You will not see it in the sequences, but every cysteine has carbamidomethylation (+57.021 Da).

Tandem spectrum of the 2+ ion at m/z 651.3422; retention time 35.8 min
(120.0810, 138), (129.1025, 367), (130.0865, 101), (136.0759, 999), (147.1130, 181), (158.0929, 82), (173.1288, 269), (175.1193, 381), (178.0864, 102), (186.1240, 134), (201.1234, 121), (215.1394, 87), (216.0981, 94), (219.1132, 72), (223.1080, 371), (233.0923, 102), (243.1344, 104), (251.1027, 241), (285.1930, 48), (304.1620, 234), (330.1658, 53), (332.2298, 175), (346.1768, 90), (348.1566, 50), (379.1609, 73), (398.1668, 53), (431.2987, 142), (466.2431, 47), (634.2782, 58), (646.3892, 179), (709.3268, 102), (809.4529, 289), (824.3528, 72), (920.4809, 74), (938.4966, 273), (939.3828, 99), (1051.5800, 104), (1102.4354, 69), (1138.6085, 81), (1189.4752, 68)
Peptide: YSIEYSQVGKK [0.99]
PTMs: none
Elemental formula: C59H92N14O19
Monoisotopic mass: 1300.6663 Da
Precursor error: +2.7 ppm
Cleavages seen: 8 of 10
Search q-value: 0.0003
Observed mass: 1300.670 Da
Stretches of unproven order: S6-Q7, G9-K10
What each peak is:
(120.0810, 138) [?], (129.1025, 367) [y1-H2O], (130.0865, 101) [y1-NH3], (136.0759, 999) [imm(Y)], (147.1130, 181) [y1], (158.0929, 82) [?], (173.1288, 269) [int(SI-CO)], (175.1193, 381) [?], (178.0864, 102) [?], (186.1240, 134) [int(GK)], (201.1234, 121) [int(SI)], (215.1394, 87) [int(IE-CO)], (216.0981, 94) [int(SQ)], (219.1132, 72) [?], (223.1080, 371) [a2], (233.0923, 102) [b2-H2O], (243.1344, 104) [int(IE)], (251.1027, 241) [b2], (285.1930, 48) [int(VGK)], (304.1620, 234) [?], (330.1658, 53) [int(SIE)], (332.2298, 175) [y3], (346.1768, 90) [b3-H2O], (348.1566, 50) [?], (379.1609, 73) [int(YSQ)], (398.1668, 53) [?], (431.2987, 142) [y4], (466.2431, 47) [?], (634.2782, 58) [?], (646.3892, 179) [y6], (709.3268, 102) [?], (809.4529, 289) [y7], (824.3528, 72) [?], (920.4809, 74) [y8-H2O], (938.4966, 273) [y8], (939.3828, 99) [?], (1051.5800, 104) [y9], (1102.4354, 69) [?], (1138.6085, 81) [y10], (1189.4752, 68) [?]

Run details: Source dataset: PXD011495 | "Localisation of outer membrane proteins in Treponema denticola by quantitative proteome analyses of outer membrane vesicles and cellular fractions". The material is from Treponema denticola ATCC 35405. The sample: strain: ATCC 35405. Digestion protease: trypsin. Recorded with HCD fragmentation (instrument: Q Exactive).